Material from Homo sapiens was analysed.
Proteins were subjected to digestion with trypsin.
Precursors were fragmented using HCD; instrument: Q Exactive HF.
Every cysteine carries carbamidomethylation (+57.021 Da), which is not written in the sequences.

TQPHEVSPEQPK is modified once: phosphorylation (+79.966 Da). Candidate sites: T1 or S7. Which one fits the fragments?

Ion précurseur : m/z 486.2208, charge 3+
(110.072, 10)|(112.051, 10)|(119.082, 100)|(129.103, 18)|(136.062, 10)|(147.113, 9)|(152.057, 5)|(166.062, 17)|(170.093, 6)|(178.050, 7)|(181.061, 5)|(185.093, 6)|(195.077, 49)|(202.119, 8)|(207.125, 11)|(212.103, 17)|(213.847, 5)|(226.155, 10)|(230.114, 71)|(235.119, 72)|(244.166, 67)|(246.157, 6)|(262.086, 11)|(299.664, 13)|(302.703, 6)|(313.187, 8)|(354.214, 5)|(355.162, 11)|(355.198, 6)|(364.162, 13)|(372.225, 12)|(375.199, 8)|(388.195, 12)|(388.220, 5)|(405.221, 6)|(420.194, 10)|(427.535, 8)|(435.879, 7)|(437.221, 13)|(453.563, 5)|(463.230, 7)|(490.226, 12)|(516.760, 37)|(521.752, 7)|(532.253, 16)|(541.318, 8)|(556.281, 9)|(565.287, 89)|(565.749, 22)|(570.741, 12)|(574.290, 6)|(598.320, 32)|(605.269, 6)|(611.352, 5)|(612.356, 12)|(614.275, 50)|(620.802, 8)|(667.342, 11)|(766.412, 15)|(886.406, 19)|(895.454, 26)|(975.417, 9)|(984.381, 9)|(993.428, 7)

TQPHEVS[Phospho]PEQPK, modified at S7. Localization to S7 is in line with b2 at 230.114, y9^2 at 565.749 and y10^2 at 614.275; localization to T1 is not.

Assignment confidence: near certain, 99%
Ions assigned: 147.11 y1 +K; 244.17 y2 +P; 372.23 y3 +Q; 598.32 y5 +PE; 299.66 y5^2; 993.43 y8 +EVS[Phospho]; 565.75 y9^2 +H; 614.28 y10^2 +P; 230.11 b2 +TQ; 129.10 y1-18; 226.16 y2-18; 354.21 y3-18; 355.20 y3-17; 667.34 y6-98; 766.41 y7-98; 895.45 y8-98; 975.42 y8-18; 516.76 y9-98^2; 565.29 y10-98^2; 605.27 y10-18^2; 212.10 b2-18; 202.12 a2; 453.56 precursor-98^3; 207.13 internal PH-28; 235.12 internal PH; 355.16 internal PEQ; 364.16 internal PHE; 463.23 internal PHEV; 110.07 immonium H